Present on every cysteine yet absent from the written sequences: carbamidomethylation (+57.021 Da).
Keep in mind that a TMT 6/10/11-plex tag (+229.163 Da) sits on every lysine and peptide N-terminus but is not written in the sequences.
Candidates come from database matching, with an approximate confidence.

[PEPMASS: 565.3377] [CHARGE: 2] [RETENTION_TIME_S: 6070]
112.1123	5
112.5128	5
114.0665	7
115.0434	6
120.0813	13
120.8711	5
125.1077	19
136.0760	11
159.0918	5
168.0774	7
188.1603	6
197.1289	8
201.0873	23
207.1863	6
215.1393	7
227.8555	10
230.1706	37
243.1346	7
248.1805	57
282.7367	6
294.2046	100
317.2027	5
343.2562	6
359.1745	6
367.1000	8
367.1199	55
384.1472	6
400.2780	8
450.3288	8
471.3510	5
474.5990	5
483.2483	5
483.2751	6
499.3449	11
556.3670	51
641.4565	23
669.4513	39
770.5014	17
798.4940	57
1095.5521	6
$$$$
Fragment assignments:
201.0873: y2-18
230.1706: whole tag
343.2562: b1
400.2780: b2
471.3510: a3
499.3449: b3
556.3670: b4
641.4565: a5
669.4513: b5
770.5014: a6
798.4940: b6
Putative peptide: IGVGLELEA 0.98
Elemental formula: C48[13C]4H89N10[15N]O16 | Bonds covered: 6 of 8 | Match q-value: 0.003 | Source protein: Voltage-dependent anion-selective channel (porin, Q94920) | Observed mass: 1128.661 Da | Order not fixed by the main ion series: L7-A9

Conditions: Sample organism: Drosophila melanogaster. Sample conditions: extract: iPOND streptavidin pull-down of EdU-labelled nascent chromatin; multiplexed conditions: EdU pulse and thymidine chase replicates. Protease for the digest: trypsin. Fragmentation was done with HCD.